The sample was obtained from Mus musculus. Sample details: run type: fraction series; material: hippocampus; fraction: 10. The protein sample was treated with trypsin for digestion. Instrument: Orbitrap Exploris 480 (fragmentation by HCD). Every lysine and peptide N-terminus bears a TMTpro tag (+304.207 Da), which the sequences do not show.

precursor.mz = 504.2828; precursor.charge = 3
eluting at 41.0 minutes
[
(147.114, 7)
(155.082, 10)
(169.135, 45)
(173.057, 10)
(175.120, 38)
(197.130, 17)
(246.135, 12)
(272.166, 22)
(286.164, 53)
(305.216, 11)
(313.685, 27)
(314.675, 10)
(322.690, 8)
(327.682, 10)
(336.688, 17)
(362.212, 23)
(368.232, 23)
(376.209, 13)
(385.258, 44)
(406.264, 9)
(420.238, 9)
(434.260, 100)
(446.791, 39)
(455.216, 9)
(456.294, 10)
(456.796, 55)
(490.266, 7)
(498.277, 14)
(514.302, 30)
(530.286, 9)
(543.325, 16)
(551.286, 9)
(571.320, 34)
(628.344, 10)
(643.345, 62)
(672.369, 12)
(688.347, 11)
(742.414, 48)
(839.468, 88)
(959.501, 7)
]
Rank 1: EHTPVEEPLR, probability 99%
Mods: only the fixed ones; Formula: C60[13C]7H108N16[15N]2O21; Theoretical neutral mass: 1509.8112 Da; Share of listed intensity explained: 73%; Bonds covered: 8 of 9; Stretches of unproven order: P8-L9
Fragment ions: 175.120 y1+ +R | 385.258 y3+ +PL | 514.302 y4+ +E | 643.345 y5+ +E | 742.414 y6+ +V | 839.468 y7+ +P | 420.238 y7++ | 434.260 b1+ +E | 571.320 b2+ +H | 286.164 b2++ | 672.369 b3+ +T | 336.688 b3++ | 368.232 y3-NH3+ | 530.286 y9-H2O++ | 327.682 b3-H2O++ | 376.209 b4-H2O++ | 490.266 b6-H2O++ | 406.264 a1+ | 543.325 a2+ | 498.277 precursor-H2O+++ | 169.135 int PV-CO | 197.130 int PV | 455.216 int PVEE | 305.216 cleaved tag